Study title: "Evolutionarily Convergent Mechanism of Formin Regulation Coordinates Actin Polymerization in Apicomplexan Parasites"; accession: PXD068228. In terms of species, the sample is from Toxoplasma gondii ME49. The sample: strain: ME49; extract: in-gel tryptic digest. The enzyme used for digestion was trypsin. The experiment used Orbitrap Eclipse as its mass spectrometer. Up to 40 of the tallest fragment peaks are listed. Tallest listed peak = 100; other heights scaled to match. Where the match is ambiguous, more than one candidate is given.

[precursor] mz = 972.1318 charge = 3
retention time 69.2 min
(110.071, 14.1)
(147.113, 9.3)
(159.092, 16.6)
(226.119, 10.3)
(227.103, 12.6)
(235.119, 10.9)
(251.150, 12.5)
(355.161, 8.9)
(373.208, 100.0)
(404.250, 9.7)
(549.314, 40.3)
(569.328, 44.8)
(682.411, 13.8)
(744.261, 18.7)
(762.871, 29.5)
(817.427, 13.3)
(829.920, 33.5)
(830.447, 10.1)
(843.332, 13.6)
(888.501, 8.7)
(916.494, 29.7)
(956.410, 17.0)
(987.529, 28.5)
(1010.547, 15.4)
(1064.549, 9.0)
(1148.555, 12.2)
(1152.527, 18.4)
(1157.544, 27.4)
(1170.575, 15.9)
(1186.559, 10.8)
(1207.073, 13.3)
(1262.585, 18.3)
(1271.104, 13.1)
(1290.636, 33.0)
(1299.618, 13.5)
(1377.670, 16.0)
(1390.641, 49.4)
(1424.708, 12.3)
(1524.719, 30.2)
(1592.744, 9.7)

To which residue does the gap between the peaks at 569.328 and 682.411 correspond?
The step is 113.083; leucine or isoleucine (L/I) has residue mass 113.084 and matches it.

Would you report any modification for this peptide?
Yes; carbamidomethylation on C11 and carbamidomethylation on C18.

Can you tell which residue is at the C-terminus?
K, lysine.

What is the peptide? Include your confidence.
1. HLLGQPNGVAC[+57.0215]DQPGAEC[+57.0215]GGDVLPVPEK	confident

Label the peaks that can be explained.
373.208 → y3
1390.641 → b13
569.328 → y5
549.314 → b5
1524.719 → y15
916.494 → b9
762.871 → y15^2
987.529 → b10
1262.585 → b12
1170.575 → y11
1010.547 → y10
110.071 → Imm-H
682.411 → y6
1299.618 → y12
817.427 → b8
227.103 → int. PE
251.150 → b2
226.119 → int. QP
147.113 → y1
355.161 → int. PGAE
888.501 → a9
Probable co-eluting peptide: STWGAVGHGGLYHSQSPEAYFAHASGLK (3+), giving y4 404.250, y8 830.447, y10 1064.549, b12 1186.559, y12 1290.636, y13 1377.670